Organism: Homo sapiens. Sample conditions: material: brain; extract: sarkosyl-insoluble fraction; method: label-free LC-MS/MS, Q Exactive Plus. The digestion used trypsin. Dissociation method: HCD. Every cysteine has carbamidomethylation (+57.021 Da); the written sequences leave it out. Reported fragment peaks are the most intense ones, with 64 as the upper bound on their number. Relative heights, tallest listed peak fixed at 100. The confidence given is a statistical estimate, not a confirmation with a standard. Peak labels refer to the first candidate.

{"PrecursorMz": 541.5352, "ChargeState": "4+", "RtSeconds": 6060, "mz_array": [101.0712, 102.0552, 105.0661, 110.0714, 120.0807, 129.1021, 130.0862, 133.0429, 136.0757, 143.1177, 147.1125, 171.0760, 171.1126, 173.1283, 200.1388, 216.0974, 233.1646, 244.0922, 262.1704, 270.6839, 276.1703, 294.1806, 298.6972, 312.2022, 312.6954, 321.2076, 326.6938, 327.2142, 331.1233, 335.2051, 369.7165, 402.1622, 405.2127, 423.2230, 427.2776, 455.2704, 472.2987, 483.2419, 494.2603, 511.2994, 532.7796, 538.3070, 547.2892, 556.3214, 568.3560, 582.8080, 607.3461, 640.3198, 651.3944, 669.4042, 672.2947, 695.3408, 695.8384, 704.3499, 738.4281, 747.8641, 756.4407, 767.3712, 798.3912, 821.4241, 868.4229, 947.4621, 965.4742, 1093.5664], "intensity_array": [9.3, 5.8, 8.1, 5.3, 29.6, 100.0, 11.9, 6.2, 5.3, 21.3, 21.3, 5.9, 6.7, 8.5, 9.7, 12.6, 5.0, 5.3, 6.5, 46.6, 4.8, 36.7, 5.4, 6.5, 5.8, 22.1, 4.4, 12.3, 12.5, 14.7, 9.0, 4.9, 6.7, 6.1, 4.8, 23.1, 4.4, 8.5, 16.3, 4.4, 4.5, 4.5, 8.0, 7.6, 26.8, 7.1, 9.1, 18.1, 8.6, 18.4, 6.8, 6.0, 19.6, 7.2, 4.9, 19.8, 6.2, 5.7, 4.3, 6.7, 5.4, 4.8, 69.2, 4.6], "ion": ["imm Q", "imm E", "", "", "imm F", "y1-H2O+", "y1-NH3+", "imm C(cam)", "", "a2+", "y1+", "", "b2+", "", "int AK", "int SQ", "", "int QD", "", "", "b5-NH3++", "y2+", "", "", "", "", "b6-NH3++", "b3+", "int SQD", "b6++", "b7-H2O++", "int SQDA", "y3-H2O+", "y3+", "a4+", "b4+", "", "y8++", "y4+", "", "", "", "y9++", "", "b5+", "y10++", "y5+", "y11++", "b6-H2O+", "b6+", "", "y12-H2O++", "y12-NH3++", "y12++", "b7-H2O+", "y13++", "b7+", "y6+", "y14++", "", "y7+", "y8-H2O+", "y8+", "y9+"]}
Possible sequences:
* GIRQLTSQDAKPTCLAEFK - 0.99
PTMs: only the fixed ones; Elemental formula: C93H155N27O30S; Calculated mass: 2162.1154 Da; Organism: Homo sapiens